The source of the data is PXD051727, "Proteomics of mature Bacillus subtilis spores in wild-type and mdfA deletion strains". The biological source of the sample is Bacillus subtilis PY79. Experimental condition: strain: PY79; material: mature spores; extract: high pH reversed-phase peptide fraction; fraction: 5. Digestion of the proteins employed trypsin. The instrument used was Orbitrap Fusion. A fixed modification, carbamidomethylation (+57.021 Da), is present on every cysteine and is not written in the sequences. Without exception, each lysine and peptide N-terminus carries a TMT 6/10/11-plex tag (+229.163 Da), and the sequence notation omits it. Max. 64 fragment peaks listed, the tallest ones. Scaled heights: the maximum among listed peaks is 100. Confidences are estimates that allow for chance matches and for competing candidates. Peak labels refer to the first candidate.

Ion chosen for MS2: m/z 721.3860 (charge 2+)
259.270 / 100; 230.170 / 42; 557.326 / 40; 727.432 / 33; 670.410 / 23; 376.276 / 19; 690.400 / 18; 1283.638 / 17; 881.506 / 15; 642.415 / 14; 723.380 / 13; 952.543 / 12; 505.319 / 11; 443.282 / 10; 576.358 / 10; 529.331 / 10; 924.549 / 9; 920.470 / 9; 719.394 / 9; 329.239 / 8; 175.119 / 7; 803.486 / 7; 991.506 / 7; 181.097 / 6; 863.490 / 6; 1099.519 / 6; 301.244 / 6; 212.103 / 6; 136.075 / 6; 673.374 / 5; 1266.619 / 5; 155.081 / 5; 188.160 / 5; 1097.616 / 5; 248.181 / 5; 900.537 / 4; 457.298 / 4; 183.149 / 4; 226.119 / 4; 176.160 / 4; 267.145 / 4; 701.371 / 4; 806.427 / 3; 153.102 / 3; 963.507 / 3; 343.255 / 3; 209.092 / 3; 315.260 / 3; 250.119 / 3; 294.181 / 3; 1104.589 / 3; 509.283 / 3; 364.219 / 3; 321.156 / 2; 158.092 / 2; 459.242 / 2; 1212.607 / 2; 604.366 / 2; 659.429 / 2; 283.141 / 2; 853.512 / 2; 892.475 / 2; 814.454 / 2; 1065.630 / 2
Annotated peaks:
175.119	y1
723.380	y6
1099.519	y9
343.255	b1
457.298	b2
604.366	b3
719.394	b4
806.427	b5
920.470	b6
991.506	b7
1104.589	b8
158.092	y1-NH3
321.156	y2-NH3
315.260	a1
892.475	a6
963.507	a7
136.075	imm Y
230.170	intact tag
Ranking:
* LNFDSNALYR 0.90
PTMs: only the fixed ones
Elemental formula: C62[13C]4H101N16[15N]O19
Calculated mass: 1440.7564 Da
Intensity explained: 21%
Cleavages seen: 9 of 9
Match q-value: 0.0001
Protein match: Succinate--CoA ligase [ADP-forming] subunit beta (sucC, P80886)
Position in protein: 216-225
Taxon: Bacillus subtilis
Precursor neutral mass: 1440.757 Da
Order not fixed by the main ion series: none